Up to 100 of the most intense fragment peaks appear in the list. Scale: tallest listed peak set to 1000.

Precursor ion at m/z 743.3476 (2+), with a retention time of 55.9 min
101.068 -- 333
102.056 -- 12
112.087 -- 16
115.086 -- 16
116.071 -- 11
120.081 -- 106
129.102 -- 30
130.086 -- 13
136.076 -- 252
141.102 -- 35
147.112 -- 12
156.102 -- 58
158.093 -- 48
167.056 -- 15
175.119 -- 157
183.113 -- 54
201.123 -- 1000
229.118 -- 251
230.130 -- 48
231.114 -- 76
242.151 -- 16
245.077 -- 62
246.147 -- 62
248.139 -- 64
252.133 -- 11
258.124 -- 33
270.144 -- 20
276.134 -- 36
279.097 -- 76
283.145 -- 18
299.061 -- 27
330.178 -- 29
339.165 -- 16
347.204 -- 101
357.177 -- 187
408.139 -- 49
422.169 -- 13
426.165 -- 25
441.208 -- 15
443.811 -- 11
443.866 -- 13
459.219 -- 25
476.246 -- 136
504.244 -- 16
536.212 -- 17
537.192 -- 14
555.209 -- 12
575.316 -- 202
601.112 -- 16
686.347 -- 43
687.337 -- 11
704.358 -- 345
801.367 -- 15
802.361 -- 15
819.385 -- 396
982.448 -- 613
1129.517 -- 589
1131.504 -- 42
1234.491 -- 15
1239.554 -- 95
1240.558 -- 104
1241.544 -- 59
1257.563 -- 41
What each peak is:
- 175.119: y1 +R
- 347.204: y3 +TA
- 476.246: y4 +E
- 575.316: y5 +V
- 704.358: y6 +E
- 819.385: y7 +D
- 982.448: y8 +Y
- 1129.517: y9 +F
- 229.118: b2 +DI
- 357.177: b3 +Q
- 504.244: b4 +F
- 158.093: y1-17
- 330.178: y3-17
- 459.219: y4-17
- 686.347: y6-18
- 687.337: y6-17
- 801.367: y7-18
- 802.361: y7-17
- 1239.554: y10-18
- 339.165: b3-18
- 201.123: a2
- 242.151: int. IQ
- 245.077: int. DE
- 248.139: int. QF-28
- 276.134: int. QF
- 279.097: int. YD
- 408.139: int. YDE
- 426.165: int. FYD
- 555.209: int. FYDE
- 102.056: immonium E
- 112.087: immonium R-17
- 120.081: immonium F
- 136.076: immonium Y
- 1240.558: y10-18 isotope
Putative peptide: DIQFYDEVETAR
Certainty: 99%
Competing matches: none
Molecular formula: C65H96N16O24
Mass error: +1.6 ppm
Measured neutral mass: 1484.681 Da
Order not shown by the fragments: D1-I2, T10-A11

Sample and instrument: Experimental condition: material: cell pellet. Peptides were generated by digestion with trypsin. Measured on Q Exactive.